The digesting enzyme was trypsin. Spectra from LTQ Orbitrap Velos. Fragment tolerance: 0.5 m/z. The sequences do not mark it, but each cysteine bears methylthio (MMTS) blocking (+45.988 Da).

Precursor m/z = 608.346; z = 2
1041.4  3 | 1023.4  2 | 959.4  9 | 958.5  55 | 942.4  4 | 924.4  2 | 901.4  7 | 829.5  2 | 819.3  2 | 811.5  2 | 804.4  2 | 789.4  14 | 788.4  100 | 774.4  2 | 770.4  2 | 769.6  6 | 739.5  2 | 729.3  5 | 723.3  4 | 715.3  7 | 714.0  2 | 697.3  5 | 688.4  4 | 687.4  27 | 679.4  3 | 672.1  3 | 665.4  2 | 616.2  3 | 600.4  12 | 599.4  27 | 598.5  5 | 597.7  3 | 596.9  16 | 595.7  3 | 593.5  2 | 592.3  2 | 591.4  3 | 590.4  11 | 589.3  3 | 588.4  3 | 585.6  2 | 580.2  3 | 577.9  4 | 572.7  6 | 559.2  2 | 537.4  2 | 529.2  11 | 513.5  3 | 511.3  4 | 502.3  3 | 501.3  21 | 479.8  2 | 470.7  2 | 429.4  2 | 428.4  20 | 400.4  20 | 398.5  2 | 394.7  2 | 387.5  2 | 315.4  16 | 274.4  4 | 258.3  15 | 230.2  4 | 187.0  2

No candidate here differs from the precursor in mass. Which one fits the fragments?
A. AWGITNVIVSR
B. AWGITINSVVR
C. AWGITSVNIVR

Chosen: C (AWGITSVNIVR). The matched b and y ions number 12 for A, 14 for B and 20 for C.

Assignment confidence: very high
Fragment ions: y4 = 501.3, y6 = 687.4, y7 = 788.4, y8 = 901.4, y9 = 958.5, y9²⁺ = 479.8, b2 = 258.3, b4 = 428.4, b5 = 529.2, b6 = 616.2, b7 = 715.3, b9 = 942.4, b10 = 1041.4, b5-H2O = 511.3, b7-H2O = 697.3, a2 = 230.2, prec-H2O²⁺ = 599.4, b4+i = 429.4, y4+i = 502.3, y6+i = 688.4, y7+i = 789.4, y9+i = 959.4